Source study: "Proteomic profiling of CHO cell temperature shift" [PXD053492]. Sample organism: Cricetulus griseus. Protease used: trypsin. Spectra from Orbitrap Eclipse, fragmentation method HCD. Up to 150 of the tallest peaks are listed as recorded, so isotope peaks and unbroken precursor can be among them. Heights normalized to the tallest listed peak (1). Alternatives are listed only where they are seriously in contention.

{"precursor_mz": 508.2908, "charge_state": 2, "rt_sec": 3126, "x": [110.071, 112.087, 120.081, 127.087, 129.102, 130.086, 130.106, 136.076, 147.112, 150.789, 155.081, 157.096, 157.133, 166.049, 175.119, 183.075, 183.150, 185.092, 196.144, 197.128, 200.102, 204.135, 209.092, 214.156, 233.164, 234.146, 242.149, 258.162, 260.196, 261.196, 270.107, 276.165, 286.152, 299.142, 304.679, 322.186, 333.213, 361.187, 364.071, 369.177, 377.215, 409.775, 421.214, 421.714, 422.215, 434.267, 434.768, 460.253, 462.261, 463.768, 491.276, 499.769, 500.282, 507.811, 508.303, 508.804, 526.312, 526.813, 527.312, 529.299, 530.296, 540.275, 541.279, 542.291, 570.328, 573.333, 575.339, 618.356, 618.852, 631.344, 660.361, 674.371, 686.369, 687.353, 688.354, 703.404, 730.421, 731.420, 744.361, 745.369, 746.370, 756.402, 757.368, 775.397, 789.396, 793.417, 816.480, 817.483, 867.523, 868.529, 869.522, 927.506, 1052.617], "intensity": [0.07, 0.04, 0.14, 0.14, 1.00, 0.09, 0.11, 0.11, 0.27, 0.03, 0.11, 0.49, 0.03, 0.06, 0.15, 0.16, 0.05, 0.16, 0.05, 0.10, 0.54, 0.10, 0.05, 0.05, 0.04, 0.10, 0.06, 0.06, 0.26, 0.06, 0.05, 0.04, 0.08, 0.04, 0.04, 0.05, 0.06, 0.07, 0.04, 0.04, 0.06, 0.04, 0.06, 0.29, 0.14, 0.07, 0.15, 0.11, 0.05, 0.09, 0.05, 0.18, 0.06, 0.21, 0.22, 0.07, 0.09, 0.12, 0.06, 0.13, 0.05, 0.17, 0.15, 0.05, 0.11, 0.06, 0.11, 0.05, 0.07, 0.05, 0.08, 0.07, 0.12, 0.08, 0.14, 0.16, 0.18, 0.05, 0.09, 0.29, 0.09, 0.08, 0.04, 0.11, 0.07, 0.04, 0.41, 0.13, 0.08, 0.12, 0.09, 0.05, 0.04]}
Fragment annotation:
| m/z | ion |
|---|---|
| 129.102 | y1-H2O |
| 130.086 | y1-NH3 |
| 130.106 | y1-H2O 13C |
| 147.112 | y1 |
| 183.075 | b2-NH3 |
| 200.102 | b2 |
| 234.146 | y2 |
| 333.213 | y3 |
| 462.261 | y4 |
| 463.768 | y8-H2O^2 |
| 575.339 | y5 |
| 686.369 | y6-NH3 |
| 703.404 | y6 |
| 816.480 | y7 |
| 817.483 | y7 13C |
| 927.506 | y8-NH3 |
First choice: AQLQLEVSK
Confidence in the match: very strong
Other candidates: none in contention
Formula: C44H78N12O15
Theoretical neutral mass: 1014.5710 Da
Error: -3.8 ppm
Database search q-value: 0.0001
Precursor neutral mass: 1014.567 Da